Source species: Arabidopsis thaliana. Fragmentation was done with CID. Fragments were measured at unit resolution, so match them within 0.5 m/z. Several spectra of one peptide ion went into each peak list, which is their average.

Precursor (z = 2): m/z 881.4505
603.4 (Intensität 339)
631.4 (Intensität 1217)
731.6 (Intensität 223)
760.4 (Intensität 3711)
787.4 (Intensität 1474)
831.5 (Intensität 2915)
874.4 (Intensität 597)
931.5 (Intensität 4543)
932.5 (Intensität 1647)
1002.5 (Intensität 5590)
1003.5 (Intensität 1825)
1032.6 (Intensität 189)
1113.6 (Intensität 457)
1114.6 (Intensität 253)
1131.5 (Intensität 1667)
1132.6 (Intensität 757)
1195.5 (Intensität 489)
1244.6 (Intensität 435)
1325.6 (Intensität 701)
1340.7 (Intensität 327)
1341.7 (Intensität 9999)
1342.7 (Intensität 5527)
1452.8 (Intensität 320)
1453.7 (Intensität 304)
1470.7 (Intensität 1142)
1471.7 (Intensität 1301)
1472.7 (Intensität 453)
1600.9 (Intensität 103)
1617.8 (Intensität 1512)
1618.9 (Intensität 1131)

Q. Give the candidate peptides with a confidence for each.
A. [+144.1021]-FEPLEAGSGYEFK[+144.1021] (0.99)

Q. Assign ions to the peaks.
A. a4+ at 603.4, b4+ at 631.4, b5+ at 760.4, y5+ at 787.4, b6+ at 831.5, y6+ at 874.4, y7+ at 931.5, y7+ iso1 at 932.5, y8+ at 1002.5, y8+ iso1 at 1003.5, b9+ at 1032.6, y9-H2O+ at 1113.6, y9+ at 1131.5, y9+ iso1 at 1132.6, b10+ at 1195.5, y10+ at 1244.6, y11+ at 1341.7, y11+ iso1 at 1342.7, y12-H2O+ at 1452.8, y12+ at 1470.7, b12+ at 1471.7, b12+ iso1 at 1472.7

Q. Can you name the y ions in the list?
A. y5, y6, y7, y8, y9, y10, y11 and y12.

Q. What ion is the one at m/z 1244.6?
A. The peak at m/z 1244.6 is the ion y10+, which here means the last 10 residues (LEAGSGYEFK), charge 1+.